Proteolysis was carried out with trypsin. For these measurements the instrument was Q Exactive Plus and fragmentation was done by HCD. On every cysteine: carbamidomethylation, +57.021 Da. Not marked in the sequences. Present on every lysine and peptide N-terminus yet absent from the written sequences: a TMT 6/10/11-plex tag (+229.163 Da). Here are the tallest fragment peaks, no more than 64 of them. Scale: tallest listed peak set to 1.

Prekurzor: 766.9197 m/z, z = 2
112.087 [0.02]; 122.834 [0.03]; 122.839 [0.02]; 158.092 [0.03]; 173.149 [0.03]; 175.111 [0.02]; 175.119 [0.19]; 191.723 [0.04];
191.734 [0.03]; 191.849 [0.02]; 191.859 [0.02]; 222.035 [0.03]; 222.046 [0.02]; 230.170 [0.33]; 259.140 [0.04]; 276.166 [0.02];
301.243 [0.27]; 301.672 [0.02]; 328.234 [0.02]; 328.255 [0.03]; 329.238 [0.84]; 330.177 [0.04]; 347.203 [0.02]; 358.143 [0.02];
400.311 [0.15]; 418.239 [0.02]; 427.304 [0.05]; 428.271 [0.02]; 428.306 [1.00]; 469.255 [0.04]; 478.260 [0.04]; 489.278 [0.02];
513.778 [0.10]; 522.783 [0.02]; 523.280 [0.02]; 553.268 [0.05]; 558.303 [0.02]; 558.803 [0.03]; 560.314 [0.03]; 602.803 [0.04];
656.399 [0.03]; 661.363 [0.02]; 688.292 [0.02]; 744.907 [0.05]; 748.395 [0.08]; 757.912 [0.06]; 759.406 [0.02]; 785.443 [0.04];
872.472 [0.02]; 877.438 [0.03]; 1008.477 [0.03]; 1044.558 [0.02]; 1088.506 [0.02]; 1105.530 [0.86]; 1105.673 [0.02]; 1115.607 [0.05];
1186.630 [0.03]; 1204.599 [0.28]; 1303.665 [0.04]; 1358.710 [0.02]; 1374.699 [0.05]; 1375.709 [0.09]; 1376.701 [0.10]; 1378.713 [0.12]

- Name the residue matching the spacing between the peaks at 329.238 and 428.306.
  A gap of 99.068 fits valine (V), residue mass 99.068.

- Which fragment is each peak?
  175.119 [y1], 276.166 [y2], 347.203 [y3], 418.239 [y4], 489.278 [y5], 560.314 [y6], 661.363 [y7], 748.395 [y8], 877.438 [y9], 1008.477 [y10], 1105.530 [y11], 553.268 [y11++], 1204.599 [y12], 602.803 [y12++], 329.238 [b1], 428.306 [b2], 656.399 [b4], 785.443 [b5], 872.472 [b6], 1044.558 [b8], 1186.630 [b10], 1358.710 [b12], 158.092 [y1-NH3], 259.140 [y2-NH3], 330.177 [y3-NH3], 1088.506 [y11-NH3], 301.243 [a1], 400.311 [a2], 757.912 [parent-H2O++], 358.143 [int(PME)], 112.087 [R-NH3 immonium], 230.170 [tag ion]

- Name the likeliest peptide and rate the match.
  VVPMESTAAAATR (very strong, 99%)

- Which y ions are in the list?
  y1, y2, y3, y4, y5, y6, y7, y8, y9, y10, y11 and y12.